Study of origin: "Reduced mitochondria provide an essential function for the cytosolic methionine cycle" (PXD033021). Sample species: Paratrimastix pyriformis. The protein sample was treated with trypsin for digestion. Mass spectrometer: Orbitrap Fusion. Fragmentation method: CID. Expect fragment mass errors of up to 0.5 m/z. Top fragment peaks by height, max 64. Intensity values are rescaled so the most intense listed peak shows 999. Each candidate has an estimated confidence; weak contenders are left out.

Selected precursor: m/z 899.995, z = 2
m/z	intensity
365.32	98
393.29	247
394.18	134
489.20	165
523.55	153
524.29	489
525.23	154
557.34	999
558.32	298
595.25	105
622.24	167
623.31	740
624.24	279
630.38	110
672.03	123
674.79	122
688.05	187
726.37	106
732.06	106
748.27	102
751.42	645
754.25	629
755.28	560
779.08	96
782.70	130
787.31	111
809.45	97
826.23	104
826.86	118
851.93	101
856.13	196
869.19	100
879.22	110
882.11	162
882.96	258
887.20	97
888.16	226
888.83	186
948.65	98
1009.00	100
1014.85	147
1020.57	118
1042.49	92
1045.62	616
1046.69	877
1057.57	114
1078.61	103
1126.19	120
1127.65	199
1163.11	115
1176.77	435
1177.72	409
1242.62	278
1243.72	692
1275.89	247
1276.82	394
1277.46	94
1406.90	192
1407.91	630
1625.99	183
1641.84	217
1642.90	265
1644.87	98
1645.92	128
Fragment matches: 557.34 y5, 948.65 y8 +YLD, 1045.62 y9 +P, 523.55 y9 2+, 1176.77 y10 +M, 1406.90 y12 +MV, 393.29 b1 +(+229.16)-Y, 524.29 b2 +M, 623.31 b3 +V, 754.25 b4 +M, 1127.65 b7 +PYL, 1242.62 b8 +D, 365.32 a1, 726.37 a4, 525.23 b2 isotope, 558.32 y5 isotope, 624.24 b3 isotope, 1177.72 y10 isotope
ID: (+229.16)-YMVMPYLDVAIVR (0.99)
Chemical formula: C81[13C]4H136N17[15N]O20S2 | Calculated mass: 1797.9724 Da | Explained intensity: 41% | Bonds covered: 7 of 12 | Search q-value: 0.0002 | From protein: GPI anchored protein (PAPYR_1979, A0ABQ8UQH4) | Species: Paratrimastix pyriformis | Precursor neutral mass: 1797.975 Da | Order taken from the database: Y6-L7, V9-R13